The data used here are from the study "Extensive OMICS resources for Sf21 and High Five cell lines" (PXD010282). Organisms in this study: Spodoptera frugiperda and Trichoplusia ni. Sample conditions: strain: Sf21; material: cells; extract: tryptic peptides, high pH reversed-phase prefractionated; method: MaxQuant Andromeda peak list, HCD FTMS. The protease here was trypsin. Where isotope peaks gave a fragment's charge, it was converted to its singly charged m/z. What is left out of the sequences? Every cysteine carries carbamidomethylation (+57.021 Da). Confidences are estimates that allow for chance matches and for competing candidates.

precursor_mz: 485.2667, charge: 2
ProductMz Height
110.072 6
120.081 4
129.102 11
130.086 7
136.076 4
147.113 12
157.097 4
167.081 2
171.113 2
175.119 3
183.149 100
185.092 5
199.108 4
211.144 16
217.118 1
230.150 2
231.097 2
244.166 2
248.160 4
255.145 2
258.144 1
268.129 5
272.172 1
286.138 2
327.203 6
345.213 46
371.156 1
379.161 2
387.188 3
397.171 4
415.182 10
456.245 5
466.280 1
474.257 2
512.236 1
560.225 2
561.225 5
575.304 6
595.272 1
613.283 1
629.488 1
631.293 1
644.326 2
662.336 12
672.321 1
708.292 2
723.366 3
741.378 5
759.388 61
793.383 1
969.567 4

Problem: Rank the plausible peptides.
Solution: {"PIPSTEPTK": 0.99}

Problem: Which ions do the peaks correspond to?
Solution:
y1-H2O	129.102
y1-NH3	130.086
y1	147.113
int(PS-CO)	157.097
int(PS-H2O)	167.081
int(PT-CO)	171.113
a2	183.149
int(PS)	185.092
int(PT)	199.108
b2	211.144
y2-H2O	230.150
int(TE)	231.097
y2	248.160
int(PST-H2O)	268.129
int(PST)	286.138
y3-H2O	327.203
y3	345.213
int(PSTE)	415.182
y4-H2O	456.245
y4	474.257
int(PSTEP)	512.236
y5	575.304
int(PSTEPT)	613.283
y6-H2O	644.326
y6	662.336
y7-H2O	741.378
y7	759.388

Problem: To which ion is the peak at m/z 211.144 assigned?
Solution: m/z 211.144 represents b2, namely the first 2 residues (PI), charge 1+.

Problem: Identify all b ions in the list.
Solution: b2.